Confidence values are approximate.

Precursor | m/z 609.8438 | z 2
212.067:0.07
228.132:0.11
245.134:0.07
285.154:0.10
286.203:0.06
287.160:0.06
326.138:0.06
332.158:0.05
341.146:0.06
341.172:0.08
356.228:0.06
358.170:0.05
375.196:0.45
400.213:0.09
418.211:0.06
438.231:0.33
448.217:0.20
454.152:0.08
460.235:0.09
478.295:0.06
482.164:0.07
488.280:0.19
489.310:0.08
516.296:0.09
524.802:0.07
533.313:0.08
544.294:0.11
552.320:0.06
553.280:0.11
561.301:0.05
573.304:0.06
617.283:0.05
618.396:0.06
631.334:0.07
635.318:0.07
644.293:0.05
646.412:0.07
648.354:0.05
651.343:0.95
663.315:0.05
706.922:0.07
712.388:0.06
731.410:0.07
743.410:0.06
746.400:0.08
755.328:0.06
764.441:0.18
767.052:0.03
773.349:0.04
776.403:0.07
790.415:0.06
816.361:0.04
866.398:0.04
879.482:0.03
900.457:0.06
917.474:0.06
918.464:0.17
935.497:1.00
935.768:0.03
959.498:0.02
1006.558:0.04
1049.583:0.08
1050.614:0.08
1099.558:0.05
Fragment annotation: {"375.196": "y3 +NNK", "488.280": "y4 +L", "651.343": "y5 +Y", "764.441": "y6 +L", "935.497": "y8 +GN", "524.802": "y9++ +I", "731.410": "b7", "358.170": "y3-NH3", "918.464": "y8-NH3", "438.231": "b5-NH3", "448.217": "int(GNLY)"}
Proposed peptide: GLIGNLYLNNK
Confidence: 99%
Mods: none; Chemical formula: C55H91N15O16; Error: -3.1 ppm; Share of listed intensity explained: 52%; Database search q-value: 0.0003; Observed mass: 1217.673 Da; Order taken from the database: G1-L2, G4-N5, N9-K11

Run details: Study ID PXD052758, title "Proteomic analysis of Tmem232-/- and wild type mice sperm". Origin (species): Mus musculus. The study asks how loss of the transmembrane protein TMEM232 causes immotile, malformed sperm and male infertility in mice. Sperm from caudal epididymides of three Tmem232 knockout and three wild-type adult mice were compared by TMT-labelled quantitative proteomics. Sample details: material: sperm from caudal epididymis; time: 8 weeks old; multiplexed genotypes: Tmem232 knockout and wild type. Protease for the digest: trypsin. The mass spectrometer was timsTOF Pro. Fragment m/z values are singly charged equivalents where a charge could be assigned, and as recorded otherwise.